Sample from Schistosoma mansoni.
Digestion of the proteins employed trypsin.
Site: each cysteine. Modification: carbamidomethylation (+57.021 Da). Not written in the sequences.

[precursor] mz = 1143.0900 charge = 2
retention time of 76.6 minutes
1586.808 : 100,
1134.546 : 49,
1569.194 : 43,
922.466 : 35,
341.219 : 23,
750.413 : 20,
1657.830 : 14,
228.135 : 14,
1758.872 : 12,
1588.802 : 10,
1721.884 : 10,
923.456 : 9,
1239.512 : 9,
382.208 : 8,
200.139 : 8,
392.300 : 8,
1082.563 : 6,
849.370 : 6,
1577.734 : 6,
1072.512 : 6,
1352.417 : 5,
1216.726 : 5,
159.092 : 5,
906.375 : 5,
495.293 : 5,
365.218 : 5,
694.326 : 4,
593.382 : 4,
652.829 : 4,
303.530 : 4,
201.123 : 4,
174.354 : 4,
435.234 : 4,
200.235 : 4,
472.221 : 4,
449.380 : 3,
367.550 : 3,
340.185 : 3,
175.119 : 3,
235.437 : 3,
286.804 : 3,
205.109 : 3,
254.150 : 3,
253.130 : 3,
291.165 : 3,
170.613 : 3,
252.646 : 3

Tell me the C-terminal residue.
That is arginine (R).

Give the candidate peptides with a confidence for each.
NLLWTAPELLPDGDTTIYPR [almost certain]

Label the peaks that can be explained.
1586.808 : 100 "y14",
1134.546 : 49 "y10",
1569.194 : 43 "?",
922.466 : 35 "y8",
341.219 : 23 "b3",
750.413 : 20 "y6",
1657.830 : 14 "y15",
228.135 : 14 "b2",
1758.872 : 12 "y16",
1588.802 : 10 "?",
1721.884 : 10 "?",
923.456 : 9 "?",
1239.512 : 9 "?",
382.208 : 8 "?",
200.139 : 8 "a2",
392.300 : 8 "?",
1082.563 : 6 "?",
849.370 : 6 "?",
1577.734 : 6 "?",
1072.512 : 6 "?",
1352.417 : 5 "?",
1216.726 : 5 "?",
159.092 : 5 "immonium W",
906.375 : 5 "?",
495.293 : 5 "?",
365.218 : 5 "?",
694.326 : 4 "?",
593.382 : 4 "?",
652.829 : 4 "?",
303.530 : 4 "?",
201.123 : 4 "?",
174.354 : 4 "?",
435.234 : 4 "y3",
200.235 : 4 "?",
472.221 : 4 "?",
449.380 : 3 "?",
367.550 : 3 "?",
340.185 : 3 "internal-PEL",
175.119 : 3 "y1",
235.437 : 3 "?",
286.804 : 3 "?",
205.109 : 3 "?",
254.150 : 3 "?",
253.130 : 3 "?",
291.165 : 3 "?",
170.613 : 3 "?",
252.646 : 3 "?"

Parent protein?
Guanylate cyclase (A0A3Q0KNJ8), residues 1001 to 1020.

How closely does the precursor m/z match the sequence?
We calculate m/z 1143.0943, so the error is -3.7 ppm.

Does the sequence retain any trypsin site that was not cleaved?
No missed sites.

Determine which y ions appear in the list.
y1, y3, y6, y8, y10, y14, y15 and y16.